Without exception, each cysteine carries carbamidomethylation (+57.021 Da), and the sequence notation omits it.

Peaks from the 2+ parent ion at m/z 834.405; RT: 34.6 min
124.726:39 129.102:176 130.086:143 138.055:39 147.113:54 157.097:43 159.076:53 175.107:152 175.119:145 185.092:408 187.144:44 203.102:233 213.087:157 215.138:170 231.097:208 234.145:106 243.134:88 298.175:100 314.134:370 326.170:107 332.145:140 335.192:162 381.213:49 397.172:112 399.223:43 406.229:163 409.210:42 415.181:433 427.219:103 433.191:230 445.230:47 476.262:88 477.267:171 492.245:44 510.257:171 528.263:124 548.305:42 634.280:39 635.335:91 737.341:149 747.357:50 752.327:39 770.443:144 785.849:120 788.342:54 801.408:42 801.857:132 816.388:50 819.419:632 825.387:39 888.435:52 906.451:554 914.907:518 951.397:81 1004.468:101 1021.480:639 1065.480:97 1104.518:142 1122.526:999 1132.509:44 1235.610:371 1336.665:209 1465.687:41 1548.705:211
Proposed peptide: TTETLTDSPSSAAATSK (secure)
Modified residues: none | Molecular formula: C67H114N18O31 | Monoisotopic mass: 1666.7897 Da | Matched intensity: 71% | Bond coverage: 14 of 16 | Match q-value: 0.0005 | Neutral mass: 1666.795 Da
Identified fragments: 129.102 -> y1-H2O, 130.086 -> y1-NH3, 147.113 -> y1, 159.076 -> SA internal, 175.107 -> a2, 185.092 -> b2-H2O, 187.144 -> TL-CO internal, 203.102 -> b2, 213.087 -> TE-H2O internal, 215.138 -> TL internal, 231.097 -> TE internal, 234.145 -> y2, 314.134 -> b3-H2O, 332.145 -> b3, 335.192 -> y3, 406.229 -> y4, 415.181 -> b4-H2O, 433.191 -> b4, 445.230 -> TETL internal, 477.267 -> y5, 528.263 -> b5-H2O, 548.305 -> y6, 635.335 -> y7, 801.408 -> y9-H2O, 819.419 -> y9, 888.435 -> y10-H2O, 906.451 -> y10, 1021.480 -> y11, 1104.518 -> y12-H2O, 1122.526 -> y12, 1235.610 -> y13, 1336.665 -> y14, 1465.687 -> y15

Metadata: Sample origin: Mus musculus. Sample details: material: whole brain; genotype: wild type (Grb2 fl/fl control). The enzyme used for digestion was trypsin. Fragment spectra were generated by HCD and measured on Q Exactive Plus.